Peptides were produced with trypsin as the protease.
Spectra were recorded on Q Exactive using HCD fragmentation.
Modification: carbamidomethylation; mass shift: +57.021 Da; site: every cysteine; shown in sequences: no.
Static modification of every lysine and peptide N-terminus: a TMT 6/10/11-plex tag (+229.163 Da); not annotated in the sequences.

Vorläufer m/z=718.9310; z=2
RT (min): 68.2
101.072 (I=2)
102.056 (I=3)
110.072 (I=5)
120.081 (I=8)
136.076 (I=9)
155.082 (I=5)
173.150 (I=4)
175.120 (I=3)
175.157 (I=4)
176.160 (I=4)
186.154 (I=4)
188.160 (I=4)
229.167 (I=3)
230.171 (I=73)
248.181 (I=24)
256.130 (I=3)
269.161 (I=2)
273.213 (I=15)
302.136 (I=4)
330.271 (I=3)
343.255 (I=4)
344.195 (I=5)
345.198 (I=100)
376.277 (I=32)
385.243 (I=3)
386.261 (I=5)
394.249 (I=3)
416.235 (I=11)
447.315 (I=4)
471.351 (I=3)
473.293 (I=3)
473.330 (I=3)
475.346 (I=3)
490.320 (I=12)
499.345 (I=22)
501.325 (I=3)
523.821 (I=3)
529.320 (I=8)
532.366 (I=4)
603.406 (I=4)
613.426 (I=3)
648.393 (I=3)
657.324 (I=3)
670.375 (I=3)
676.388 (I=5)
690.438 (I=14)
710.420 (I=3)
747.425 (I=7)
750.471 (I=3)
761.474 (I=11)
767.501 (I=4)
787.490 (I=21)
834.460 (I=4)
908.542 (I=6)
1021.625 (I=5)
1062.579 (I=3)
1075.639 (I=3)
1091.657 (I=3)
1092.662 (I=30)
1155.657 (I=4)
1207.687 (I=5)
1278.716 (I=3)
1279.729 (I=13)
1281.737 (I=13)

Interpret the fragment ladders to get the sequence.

The neutral mass calculated from the precursor m/z 718.9310 and charge 2+ is 1435.847 Da.

y ions read from the C-terminal end; the starting point is water plus a proton (19.018):
y1 376.277: +357.259 = K(+229.16)
y2 490.320: +114.043 = N
y3 603.406: +113.086 = L/I
y4 690.438: +87.032 = S
y5 761.474: +71.036 = A
y6 908.542: +147.068 = F
y7 1021.625: +113.083 = L/I
y8 1092.662: +71.037 = A
Step from the final y ion to the whole peptide (MH+): 344.19 = maybe D, after taking off the terminal +229.16

From a start of one proton (1.007), the b ions read from the N-terminal end:
b1 345.198: +344.191 = maybe D, after taking off the terminal +229.16
b2 416.235: +71.037 = A
b3 529.320: +113.085 = L/I
b4 676.388: +147.068 = F
b5 747.425: +71.037 = A
b6 834.460: +87.035 = S
From the last b ion to the whole peptide (MH+, less water): 584.38 = a gap of unknown composition

So far the sequence reads (344.191 Da)ALFASLNK, with masses in place of the unread parts. Read L as L or I.

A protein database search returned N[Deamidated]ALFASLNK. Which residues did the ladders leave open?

Gap 344.191 -> [TMT6plex]-N[Deamidated] (344.190)
Total: 1435.844 Da calculated, 1435.847 Da from the precursor.

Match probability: 0.99
Fragment annotation:
* 120.081 = imm F
* 230.171 = whole tag
* 345.198 = b1
* 376.277 = y1
* 416.235 = b2
* 473.293 = y2-17
* 490.320 = y2
* 501.325 = a3
* 529.320 = b3
* 603.406 = y3
* 648.393 = a4
* 676.388 = b4
* 690.438 = y4
* 710.420 = prec-17^2
* 747.425 = b5
* 761.474 = y5
* 834.460 = b6
* 908.542 = y6
* 1021.625 = y7
* 1075.639 = y8-17
* 1092.662 = y8